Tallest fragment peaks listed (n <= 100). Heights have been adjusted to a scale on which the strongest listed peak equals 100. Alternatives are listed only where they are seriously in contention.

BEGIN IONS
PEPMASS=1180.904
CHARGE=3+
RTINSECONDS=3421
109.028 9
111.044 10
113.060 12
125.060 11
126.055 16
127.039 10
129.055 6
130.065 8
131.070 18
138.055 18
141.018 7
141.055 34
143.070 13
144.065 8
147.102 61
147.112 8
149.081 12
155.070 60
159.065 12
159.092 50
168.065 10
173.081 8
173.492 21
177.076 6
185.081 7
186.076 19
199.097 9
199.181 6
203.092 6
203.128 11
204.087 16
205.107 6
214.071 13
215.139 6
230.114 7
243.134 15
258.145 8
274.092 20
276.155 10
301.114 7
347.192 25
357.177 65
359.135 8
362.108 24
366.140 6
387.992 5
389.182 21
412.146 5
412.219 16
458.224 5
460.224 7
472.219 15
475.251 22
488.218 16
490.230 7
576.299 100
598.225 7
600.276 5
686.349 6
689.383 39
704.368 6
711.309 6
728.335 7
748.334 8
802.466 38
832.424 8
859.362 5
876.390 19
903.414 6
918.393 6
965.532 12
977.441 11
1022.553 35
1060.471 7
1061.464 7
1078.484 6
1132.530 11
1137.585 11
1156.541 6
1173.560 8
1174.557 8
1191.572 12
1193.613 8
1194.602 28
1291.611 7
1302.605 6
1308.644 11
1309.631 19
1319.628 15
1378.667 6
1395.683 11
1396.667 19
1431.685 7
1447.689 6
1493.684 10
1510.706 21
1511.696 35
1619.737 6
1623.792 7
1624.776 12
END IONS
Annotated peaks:
  147.112 y1 +K
  276.155 y2 +E
  347.192 y3 +A
  475.251 y4 +Q
  576.299 y5 +T
  689.383 y6 +I
  802.466 y7 +L
  965.532 y8 +Y
  1022.553 y9 +G
  1193.613 y11 +GN
  243.134 b2 +IE
  357.177 b3 +N
  488.218 b4 +M
  748.334 b6 +PY
  876.390 b7 +Q
  977.441 b8 +T
  1078.484 b9 +T
  1191.572 b10 +L
  1319.628 b11 +Q
  1447.689 b12 +Q
  1619.737 b14 +GD
  258.145 y2-18
  458.224 y4-17
  859.362 b7-17
  1060.471 b9-18
  1061.464 b9-17
  1173.560 b10-18
  1302.605 b11-17
  215.139 a2
  460.224 a4
  301.114 internal-QGD
  359.135 internal-GDW
  389.182 internal-PYQ
  472.219 internal-GDWL
  490.230 internal-PYQT
  159.092 imm(W)
  1174.557 b10-18 isotope
Match: IENMPYQTTLQQGDWLIDSNGNGYLITQAEK
Assignment confidence: 0.99
PTMs: none
Chemical formula: C155H238N40O53S
Bond coverage: 21 of 30
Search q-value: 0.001
Precursor neutral mass: 3539.690 Da
Order not shown by the fragments: I1-E2, P5-Y6, G13-D14, W15-N20, G21-N22

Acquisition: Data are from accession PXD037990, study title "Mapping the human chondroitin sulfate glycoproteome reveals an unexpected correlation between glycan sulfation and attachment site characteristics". The digestion used trypsin. Fragmentation: HCD; instrument: Orbitrap Fusion.